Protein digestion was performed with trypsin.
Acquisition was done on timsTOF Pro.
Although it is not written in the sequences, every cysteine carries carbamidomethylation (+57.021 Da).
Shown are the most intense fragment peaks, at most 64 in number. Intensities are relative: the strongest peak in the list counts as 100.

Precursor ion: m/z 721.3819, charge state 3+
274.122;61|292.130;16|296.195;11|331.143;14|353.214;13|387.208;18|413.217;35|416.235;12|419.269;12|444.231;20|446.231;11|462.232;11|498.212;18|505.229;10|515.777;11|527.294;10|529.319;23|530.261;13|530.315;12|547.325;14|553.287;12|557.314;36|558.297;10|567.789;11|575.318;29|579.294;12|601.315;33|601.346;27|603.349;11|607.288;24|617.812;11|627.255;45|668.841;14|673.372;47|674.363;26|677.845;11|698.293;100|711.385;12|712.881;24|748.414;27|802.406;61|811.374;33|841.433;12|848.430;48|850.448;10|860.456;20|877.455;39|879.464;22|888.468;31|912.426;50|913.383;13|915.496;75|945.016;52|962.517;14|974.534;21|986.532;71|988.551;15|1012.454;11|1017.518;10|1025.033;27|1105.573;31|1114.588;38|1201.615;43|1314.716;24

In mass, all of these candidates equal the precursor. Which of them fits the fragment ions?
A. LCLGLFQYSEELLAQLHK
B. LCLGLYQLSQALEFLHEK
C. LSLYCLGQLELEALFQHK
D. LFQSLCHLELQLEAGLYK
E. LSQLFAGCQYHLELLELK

B fits best. Looking at matched b and y ions, we get 7 for A, 17 for B, 2 for C, 1 for D and 1 for E.

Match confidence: firm
Matched peaks:
- b2, 274.122
- internal-YQ, 292.130
- internal-CLG, 331.143
- b3, 387.208
- y3, 413.217
- a4, 416.235
- b4, 444.231
- a5, 529.319
- b5, 557.314
- y10(2+), 601.315
- y5, 673.372
- y12-H2O(2+), 712.881
- y6, 802.406
- b7, 848.430
- y15-H2O(2+), 879.464
- y15(2+), 888.468
- y7, 915.496
- y16(2+), 945.016
- y8, 986.532
- y17(2+), 1025.033
- y9, 1114.588
- y10, 1201.615
- y11, 1314.716